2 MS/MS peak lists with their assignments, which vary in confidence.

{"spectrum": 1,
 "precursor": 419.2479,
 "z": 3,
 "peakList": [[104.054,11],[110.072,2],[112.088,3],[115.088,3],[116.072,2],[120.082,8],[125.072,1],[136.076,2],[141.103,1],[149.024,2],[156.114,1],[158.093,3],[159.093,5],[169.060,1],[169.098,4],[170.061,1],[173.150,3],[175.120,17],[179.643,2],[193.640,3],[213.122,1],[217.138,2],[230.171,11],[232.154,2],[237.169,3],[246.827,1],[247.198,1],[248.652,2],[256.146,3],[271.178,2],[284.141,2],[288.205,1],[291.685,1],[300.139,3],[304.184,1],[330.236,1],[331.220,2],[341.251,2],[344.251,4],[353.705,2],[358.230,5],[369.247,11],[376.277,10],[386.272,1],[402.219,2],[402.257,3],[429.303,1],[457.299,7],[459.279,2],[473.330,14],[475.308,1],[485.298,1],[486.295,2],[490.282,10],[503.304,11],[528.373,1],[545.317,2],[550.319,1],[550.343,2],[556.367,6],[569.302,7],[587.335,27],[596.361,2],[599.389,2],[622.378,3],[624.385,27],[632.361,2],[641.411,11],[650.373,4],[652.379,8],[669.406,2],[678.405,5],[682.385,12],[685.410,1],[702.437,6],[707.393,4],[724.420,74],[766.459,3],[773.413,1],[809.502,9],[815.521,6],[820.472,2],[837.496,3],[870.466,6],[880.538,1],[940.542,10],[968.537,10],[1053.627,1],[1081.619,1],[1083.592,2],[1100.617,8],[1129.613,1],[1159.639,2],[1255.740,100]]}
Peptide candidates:
1) (+229.16)-RPWPAMIR	tentative, 60%
2) (+229.16)-RPWPAMLR	tentative, 40%
Leucine and isoleucine cannot be told apart here.
Fragment matches for the leading candidate: 175.12 = y1; 288.21 = y2; 490.28 = y4; 587.34 = y5; 773.41 = y6; 870.47 = y7; 386.27 = b1; 193.64 = b1++; 669.41 = b3; 766.46 = b4; 837.50 = b5; 968.54 = b6; 1081.62 = b7; 158.09 = y1-NH3; 271.18 = y2-NH3; 402.22 = y3-NH3; 652.38 = b3-NH3; 820.47 = b5-NH3; 641.41 = a3; 809.50 = a5; 940.54 = a6; 1053.63 = a7; 1255.74 = precursor; 300.14 = internal PAM; 104.05 = imm(M); 112.09 = imm(R-NH3); 159.09 = imm(W); 230.17 = tag ion

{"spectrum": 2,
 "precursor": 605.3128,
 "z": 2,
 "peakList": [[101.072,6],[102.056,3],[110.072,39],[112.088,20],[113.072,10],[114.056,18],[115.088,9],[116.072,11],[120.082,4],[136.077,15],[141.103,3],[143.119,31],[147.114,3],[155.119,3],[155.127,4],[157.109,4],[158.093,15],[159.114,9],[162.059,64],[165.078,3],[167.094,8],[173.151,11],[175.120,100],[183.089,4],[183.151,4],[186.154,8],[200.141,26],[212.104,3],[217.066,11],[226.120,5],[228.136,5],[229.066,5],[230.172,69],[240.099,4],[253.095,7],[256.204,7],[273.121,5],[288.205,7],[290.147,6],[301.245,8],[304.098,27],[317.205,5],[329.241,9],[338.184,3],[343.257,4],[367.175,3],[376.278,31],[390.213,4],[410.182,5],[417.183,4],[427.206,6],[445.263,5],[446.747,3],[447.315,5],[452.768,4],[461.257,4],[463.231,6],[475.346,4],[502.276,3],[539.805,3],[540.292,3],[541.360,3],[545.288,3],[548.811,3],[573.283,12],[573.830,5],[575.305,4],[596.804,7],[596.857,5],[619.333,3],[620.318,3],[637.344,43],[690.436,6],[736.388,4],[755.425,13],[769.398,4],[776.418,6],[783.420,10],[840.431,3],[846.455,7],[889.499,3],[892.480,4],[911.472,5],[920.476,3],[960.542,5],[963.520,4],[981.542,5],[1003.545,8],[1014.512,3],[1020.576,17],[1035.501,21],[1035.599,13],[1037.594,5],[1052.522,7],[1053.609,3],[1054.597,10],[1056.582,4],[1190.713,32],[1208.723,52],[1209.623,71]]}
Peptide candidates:
1) (+42.01)-M(+15.99)NLRPLHDR	tentative, 60%
2) (+42.01)-M(+15.99)NIRPLHDR	tentative, 40%
Leucine and isoleucine cannot be told apart here.
Fragment matches for the leading candidate: 175.12 = y1; 290.15 = y2; 427.21 = y3; 540.29 = y4; 637.34 = y5; 1020.58 = y8; 304.10 = b2; 417.18 = b3; 573.28 = b4; 783.42 = b6; 920.48 = b7; 1035.50 = b8; 157.11 = y1-H2O; 158.09 = y1-NH3; 273.12 = y2-NH3; 410.18 = y3-NH3; 619.33 = y5-H2O; 620.32 = y5-NH3; 776.42 = y6-NH3; 889.50 = y7-NH3; 1003.55 = y8-NH3; 502.28 = y8-NH3++; 240.10 = b2-CH4SO; 162.06 = a1; 545.29 = a4; 755.43 = a6; 892.48 = a7; 596.80 = precursor-NH3++; 1209.62 = precursor; 463.23 = internal PLHD; 110.07 = imm(H); 112.09 = imm(R-NH3)

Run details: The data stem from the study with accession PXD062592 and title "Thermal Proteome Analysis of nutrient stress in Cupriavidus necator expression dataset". Sample species: Cupriavidus necator H16. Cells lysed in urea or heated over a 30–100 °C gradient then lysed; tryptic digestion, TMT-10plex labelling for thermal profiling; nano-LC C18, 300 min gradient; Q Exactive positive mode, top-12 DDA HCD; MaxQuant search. The enzyme used for digestion was trypsin. The measurements were made on Q Exactive. Processing: isotope clusters collapsed and converted to charge 1; other peaks left as measured.